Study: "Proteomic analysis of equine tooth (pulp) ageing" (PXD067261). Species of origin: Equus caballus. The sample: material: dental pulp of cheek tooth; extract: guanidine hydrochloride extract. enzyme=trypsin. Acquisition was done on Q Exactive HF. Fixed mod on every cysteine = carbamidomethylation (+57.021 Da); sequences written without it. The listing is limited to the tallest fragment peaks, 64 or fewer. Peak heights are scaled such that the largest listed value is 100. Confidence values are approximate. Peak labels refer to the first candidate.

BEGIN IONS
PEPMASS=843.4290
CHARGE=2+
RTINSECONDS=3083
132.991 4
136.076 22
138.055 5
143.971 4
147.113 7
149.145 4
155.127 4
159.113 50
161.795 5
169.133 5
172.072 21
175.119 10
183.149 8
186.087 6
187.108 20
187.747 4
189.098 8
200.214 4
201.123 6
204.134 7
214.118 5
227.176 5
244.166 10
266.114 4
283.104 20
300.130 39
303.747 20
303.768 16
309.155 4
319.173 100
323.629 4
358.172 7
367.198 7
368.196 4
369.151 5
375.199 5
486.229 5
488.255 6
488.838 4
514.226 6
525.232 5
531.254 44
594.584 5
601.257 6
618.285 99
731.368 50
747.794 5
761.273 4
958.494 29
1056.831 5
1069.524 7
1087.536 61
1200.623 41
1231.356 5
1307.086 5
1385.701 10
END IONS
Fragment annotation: y1 175.119; y3 319.173; y5 531.254; y6 618.285; y7 731.368; y9 958.494; y10 1087.536; y11 1200.623; y13 1385.701; b2 187.108; b4 358.172; b5 486.229; y5-NH3 514.226; y6-NH3 601.257; y10-H2O 1069.524; a2 159.113; int. NG 172.072; int. GQ 186.087; int. IS 201.123; int. VN 214.118; int. LI 227.176; int. NGQ 300.130
Proposed peptide: SVNGQIENLISPDGSR (99%)
Elemental formula: C69H116N22O27
Precursor mass error: +3.2 ppm
Matched intensity: 73%
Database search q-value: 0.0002
Protein match: Collagen type III alpha 1 chain (COL3A1, A0A9L0T3T3)
Residues: 1237-1252
Taxon: Equus caballus
Neutral mass: 1684.843 Da
Order taken from the database: S1-V2, N8-L9, P12-D13, G14-S15